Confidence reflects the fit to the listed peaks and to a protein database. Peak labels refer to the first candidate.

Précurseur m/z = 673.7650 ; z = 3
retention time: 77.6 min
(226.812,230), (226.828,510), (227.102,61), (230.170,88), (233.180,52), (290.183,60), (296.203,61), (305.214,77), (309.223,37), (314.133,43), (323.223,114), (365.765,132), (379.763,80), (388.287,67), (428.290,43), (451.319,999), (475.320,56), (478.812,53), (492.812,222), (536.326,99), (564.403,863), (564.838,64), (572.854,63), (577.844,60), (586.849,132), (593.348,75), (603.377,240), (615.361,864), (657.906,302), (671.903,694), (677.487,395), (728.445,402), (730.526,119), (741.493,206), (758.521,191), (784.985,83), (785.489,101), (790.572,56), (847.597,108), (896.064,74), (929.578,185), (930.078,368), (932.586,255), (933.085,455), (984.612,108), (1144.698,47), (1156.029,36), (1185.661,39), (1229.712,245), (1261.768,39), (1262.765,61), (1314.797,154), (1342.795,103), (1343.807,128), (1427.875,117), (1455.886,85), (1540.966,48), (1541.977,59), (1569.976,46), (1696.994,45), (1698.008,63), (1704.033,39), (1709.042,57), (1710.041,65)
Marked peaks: 227.102: int(PE), 305.214: intact tag, 314.133: int(PES), 323.223: b3++, 379.763: b4++, 428.290: b5++, 451.319: y1, 492.812: b6++, 536.326: b7++, 564.403: y2, 577.844: b8-H2O++, 586.849: b8++, 615.361: b9++, 671.903: b10++, 677.487: y3, 728.445: b11++, 730.526: a4, 741.493: b4-NH3, 758.521: b4, 784.985: b12++, 785.489: b12++ iso1, 790.572: y4, 847.597: y5, 984.612: b6, 1229.712: b9, 1261.768: y9, 1314.797: a10, 1342.795: b10, 1343.807: b10 iso1, 1427.875: y11-H2O, 1455.886: b11, 1540.966: y12-H2O, 1541.977: y12-H2O iso1
Potential peptides:
1) (+304.21)-RLAIPESTGLLIK(+304.21): confident, 99%
PTMs: a TMTpro tag on the N-terminus and a TMTpro tag on K13
Molecular formula: C80[13C]14H165N19[15N]4O24
Monoisotopic mass: 2018.2749 Da
Mass error: -0.9 ppm
Backbone bonds with an ion: 10 of 12
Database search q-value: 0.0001
Protein match: Uncharacterized protein (Bd2680, Q6MJT8)

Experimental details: Taxon: Bdellovibrio bacteriovorus HD100. Experimental condition: strain: HD100 and K-12 MG1655; material: cell pellet; genotype: wild type; medium: Ca/HEPES buffer. Digest: trypsin. The spectra were recorded on Orbitrap Fusion Lumos.